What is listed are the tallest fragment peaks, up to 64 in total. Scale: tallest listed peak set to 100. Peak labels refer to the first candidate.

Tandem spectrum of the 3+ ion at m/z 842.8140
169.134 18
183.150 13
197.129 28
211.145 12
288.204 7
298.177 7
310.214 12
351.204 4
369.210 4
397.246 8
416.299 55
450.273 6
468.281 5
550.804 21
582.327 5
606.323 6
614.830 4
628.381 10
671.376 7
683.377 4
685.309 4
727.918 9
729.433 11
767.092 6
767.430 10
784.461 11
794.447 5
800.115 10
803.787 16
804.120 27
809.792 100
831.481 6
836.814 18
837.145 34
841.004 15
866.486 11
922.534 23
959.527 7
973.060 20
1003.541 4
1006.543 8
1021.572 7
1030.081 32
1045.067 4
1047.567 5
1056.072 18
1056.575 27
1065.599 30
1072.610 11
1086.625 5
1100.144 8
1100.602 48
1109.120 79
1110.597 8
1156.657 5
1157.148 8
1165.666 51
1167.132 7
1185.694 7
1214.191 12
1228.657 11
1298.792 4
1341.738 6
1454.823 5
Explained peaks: 416.299 y3, 628.381 y5, 729.433 y6, 866.486 y7, 1003.541 y8, 1100.602 y9, 550.804 y9^2+, 1228.657 y10, 614.830 y10^2+, 1341.738 y11, 671.376 y11^2+, 1454.823 y12, 727.918 y12^2+, 784.461 y13^2+, 841.004 y14^2+, 922.534 y15^2+, 973.060 y16^2+, 1030.081 y17^2+, 1065.599 y18^2+, 1109.120 y19^2+, 1165.666 y20^2+, 1214.191 y21^2+, 809.792 y21^3+, 197.129 b2, 310.214 b3, 397.246 b4, 468.281 b5, 582.327 b6, 683.377 b7, 959.527 b9, 1072.610 b10, 1185.694 b11, 1056.072 b19^2+, 606.323 y10-NH3^2+, 1021.572 y17-NH3^2+, 1156.657 y20-H2O^2+, 1157.148 y20-NH3^2+, 450.273 b5-H2O, 1047.567 b19-NH3^2+, 169.134 a2, 836.814 p-H2O^3+, 837.145 p-NH3^3+, 183.150 PL-CO internal, 211.145 PL internal, 298.177 PLS internal, 685.309 PHHTPD internal, 1056.575 b19^2+ iso1
Match: VPLSANTYLLLIQPHHTPDLRK
How sure: 99%
Next best: none in contention
PTMs: none; Molecular formula: C116H188N32O31; Precursor mass error: +3.3 ppm; Bonds covered: 18 of 21; Observed mass: 2525.420 Da; Order taken from the database: P18-D19, L20-K22

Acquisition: The peptides result from digestion with trypsin. Spectra were acquired by HCD fragmentation; the instrument was Orbitrap Fusion Lumos.